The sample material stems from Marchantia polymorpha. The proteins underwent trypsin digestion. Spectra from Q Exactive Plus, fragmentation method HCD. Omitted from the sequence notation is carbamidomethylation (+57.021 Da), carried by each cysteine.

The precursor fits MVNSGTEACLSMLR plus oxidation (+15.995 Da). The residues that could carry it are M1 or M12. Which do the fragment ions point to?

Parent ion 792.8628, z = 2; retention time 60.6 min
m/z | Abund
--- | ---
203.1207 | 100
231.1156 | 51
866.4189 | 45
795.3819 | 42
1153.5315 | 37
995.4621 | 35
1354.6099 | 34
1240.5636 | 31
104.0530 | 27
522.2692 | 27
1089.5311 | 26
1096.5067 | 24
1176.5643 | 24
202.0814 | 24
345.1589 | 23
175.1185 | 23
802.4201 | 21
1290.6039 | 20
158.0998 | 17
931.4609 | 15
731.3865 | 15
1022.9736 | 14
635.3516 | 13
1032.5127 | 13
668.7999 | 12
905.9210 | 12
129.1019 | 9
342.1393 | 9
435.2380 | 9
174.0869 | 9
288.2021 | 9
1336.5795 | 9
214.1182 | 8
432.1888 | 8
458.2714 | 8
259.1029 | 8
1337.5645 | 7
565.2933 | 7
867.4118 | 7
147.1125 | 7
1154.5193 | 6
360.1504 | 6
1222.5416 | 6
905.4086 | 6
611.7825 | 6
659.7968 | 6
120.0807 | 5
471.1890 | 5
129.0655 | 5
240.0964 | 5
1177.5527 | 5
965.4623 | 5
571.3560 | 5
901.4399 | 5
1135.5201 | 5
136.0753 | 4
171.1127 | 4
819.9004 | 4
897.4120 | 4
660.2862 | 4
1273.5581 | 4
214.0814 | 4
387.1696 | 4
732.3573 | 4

The modification resides on M12; written in full, MVNSGTEACLSM(ox)LR. The ion evidence from b2 at 231.1156, y6 at 795.3819 and y7 at 866.4189 matches a modified M12 and not a modification on M1.

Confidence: high, 99%
Fragment matches: 104.0530: immonium M; 174.0869: internal NS-28; 175.1185: y1; 202.0814: internal NS; 203.1207: a2; 214.1182: internal VN; 231.1156: b2; 259.1029: internal NSG; 288.2021: y2; 345.1589: b3; 360.1504: internal NSGT; 432.1888: b4; 435.2380: y3; 458.2714: y4-64; 522.2692: y4; 571.3560: y5-64; 611.7825: y11-18^2; 635.3516: y5; 668.7999: y12-18^2; 731.3865: y6-64; 795.3819: y6; 802.4201: y7-64; 866.4189: y7; 931.4609: y8-64; 995.4621: y8; 1032.5127: y9-64; 1089.5311: y10-64; 1096.5067: y9; 1135.5201: y10-18; 1153.5315: y10; 1176.5643: y11-64; 1222.5416: y11-18; 1240.5636: y11; 1290.6039: y12-64; 1354.6099: y12